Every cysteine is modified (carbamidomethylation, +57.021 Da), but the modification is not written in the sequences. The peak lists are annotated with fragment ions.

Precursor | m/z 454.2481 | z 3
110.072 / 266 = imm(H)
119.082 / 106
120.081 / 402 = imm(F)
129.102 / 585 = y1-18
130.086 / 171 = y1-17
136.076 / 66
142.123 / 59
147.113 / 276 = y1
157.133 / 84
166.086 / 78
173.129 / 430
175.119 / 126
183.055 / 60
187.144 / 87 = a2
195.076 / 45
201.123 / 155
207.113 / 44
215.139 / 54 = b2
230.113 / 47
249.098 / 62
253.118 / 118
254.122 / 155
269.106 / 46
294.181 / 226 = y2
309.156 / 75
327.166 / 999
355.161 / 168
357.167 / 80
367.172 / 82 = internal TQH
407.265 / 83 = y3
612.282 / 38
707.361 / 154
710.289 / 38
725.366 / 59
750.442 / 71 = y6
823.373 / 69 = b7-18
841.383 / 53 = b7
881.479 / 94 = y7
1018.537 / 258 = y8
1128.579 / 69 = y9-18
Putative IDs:
#1 ITQHMETILFK	99%
Modifications: none
Chemical formula: C62H101N15O17S
Precursor error: +0.3 ppm
Cleavages seen: 8 of 10
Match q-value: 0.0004
Neutral mass: 1359.722 Da

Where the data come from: The study's record names Spodoptera frugiperda and Trichoplusia ni. Recorded for this sample: strain: Sf21; material: cells; extract: tryptic peptides, high pH reversed-phase prefractionated; method: MaxQuant Andromeda peak list, HCD FTMS. Enzyme: trypsin. The software merged each recognised isotope cluster into one peak at charge 1.